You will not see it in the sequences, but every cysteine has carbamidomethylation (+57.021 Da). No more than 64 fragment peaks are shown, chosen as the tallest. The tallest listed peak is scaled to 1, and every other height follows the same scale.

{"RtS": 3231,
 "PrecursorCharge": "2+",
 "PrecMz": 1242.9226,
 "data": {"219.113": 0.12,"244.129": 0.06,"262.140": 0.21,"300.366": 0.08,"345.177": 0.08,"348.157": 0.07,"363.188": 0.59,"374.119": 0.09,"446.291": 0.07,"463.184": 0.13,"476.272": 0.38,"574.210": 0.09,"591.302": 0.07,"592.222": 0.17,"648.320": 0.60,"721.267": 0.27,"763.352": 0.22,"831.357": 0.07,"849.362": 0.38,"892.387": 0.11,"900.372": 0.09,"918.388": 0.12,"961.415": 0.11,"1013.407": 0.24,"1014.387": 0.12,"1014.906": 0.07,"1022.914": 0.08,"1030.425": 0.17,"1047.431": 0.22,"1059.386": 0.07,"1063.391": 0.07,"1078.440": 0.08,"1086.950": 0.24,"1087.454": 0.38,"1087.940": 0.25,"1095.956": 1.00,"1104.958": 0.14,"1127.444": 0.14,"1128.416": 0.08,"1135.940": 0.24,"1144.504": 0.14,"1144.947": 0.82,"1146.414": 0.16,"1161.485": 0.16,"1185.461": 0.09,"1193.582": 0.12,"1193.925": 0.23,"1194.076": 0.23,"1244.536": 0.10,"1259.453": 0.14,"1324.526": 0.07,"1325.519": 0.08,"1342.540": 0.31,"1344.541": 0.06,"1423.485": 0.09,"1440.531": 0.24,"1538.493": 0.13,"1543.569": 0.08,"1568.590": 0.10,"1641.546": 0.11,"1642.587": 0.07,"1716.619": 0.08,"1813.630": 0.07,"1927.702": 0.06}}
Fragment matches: 262.14 is y2 +DK | 363.19 is y3 +T | 476.27 is y4 +I | 591.30 is y5 +D | 648.32 is y6 +G | 763.35 is y7 +D | 892.39 is y8 +E | 1059.39 is y9 +S(ph) | 219.11 is b2 +FA | 348.16 is b3 +E | 463.18 is b4 +D | 592.22 is b5 +E | 721.27 is b6 +E | 849.36 is b7 +K | 1259.45 is b10 +S(ph)EN | 244.13 is y2-18 | 345.18 is y3-18 | 961.42 is y9-98 | 1128.42 is y10-98 | 1538.49 is y13-98 | 574.21 is b5-18 | 831.36 is b7-18 | 918.39 is b8-98 | 1047.43 is b9-98 | 1161.49 is b10-98 | 1193.93 is precursor-98^2 | 374.12 is int. EDE
Call: FAEDEEKS(ph)ENS(ph)S(ph)EDGDITDK
Confidence: near certain, 98%
Explained intensity: 43% | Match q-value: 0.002 | Protein: Nucleolar MIF4G domain-containing protein 1 (NOM1, Q5C9Z4) | Position in protein: 310-329 | Precursor neutral mass: 2483.831 Da | Order not shown by the fragments: F1-A2, S8-N10, D19-K20

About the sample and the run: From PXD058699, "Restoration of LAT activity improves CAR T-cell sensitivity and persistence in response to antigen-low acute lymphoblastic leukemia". The biological source of the sample is Homo sapiens. Recorded for this sample: strain: Jurkat (CD22BBz CAR clone) co-incubated with NALM6; material: cells; time: 15 min co-incubation; extract: phosphopeptides (TiO2 and Fe-NTA enrichment); fraction: high pH fraction 6. Digestion protease: trypsin. Recorded with HCD fragmentation (instrument: Q Exactive HF-X).